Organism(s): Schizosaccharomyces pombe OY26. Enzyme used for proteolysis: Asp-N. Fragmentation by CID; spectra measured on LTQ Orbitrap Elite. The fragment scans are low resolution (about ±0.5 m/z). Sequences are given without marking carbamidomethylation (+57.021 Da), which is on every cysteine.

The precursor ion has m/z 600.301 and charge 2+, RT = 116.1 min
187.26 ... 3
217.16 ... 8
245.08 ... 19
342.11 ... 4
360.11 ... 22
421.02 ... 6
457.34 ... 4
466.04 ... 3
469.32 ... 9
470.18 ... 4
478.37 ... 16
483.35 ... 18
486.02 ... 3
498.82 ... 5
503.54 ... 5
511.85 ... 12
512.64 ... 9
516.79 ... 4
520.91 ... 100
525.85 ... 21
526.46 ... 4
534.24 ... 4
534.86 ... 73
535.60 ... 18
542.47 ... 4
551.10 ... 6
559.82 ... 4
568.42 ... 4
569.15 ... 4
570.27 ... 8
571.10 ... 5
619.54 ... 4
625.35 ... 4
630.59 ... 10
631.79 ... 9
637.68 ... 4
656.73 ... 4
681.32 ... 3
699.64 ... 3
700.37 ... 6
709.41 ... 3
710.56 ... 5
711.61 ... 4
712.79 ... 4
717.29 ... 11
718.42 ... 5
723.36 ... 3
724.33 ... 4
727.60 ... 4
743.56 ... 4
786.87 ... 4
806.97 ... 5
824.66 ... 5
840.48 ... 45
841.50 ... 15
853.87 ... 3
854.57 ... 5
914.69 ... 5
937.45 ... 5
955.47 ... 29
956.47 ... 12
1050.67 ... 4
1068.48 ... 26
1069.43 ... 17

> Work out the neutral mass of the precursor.
Evaluating 2 × (m/z − 1.00728) gives 1198.587 Da.

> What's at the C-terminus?
L/I, that is, leucine or isoleucine.

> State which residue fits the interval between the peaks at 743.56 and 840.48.
Gap 96.92: proline (P), residue mass 97.05.

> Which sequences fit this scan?
DEDPLFHTLL
Confidence: 99%
Runners-up: -

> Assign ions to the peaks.
534.86: b9++; 840.48: y7+; 955.47: y8+ or b8+; 1068.48: b9+; 360.11: b3+; 525.85: b9-H2O++; 245.08: b2+; 483.35: y4+; 1069.43: b9+ iso1; 478.37: y8++ or b8++; 841.50: y7+ iso1; 717.29: b6+; 469.32: y8-H2O++ or b8-H2O++; 570.27: b5+; 217.16: a2+; 718.42: b6+ iso1; 743.56: y6+; 342.11: b3-H2O+

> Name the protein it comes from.
Probable importin c550.11 (SPCC550.11, O59809), residues 963 to 972.

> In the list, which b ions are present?
b2, b3, b5, b6 and b9.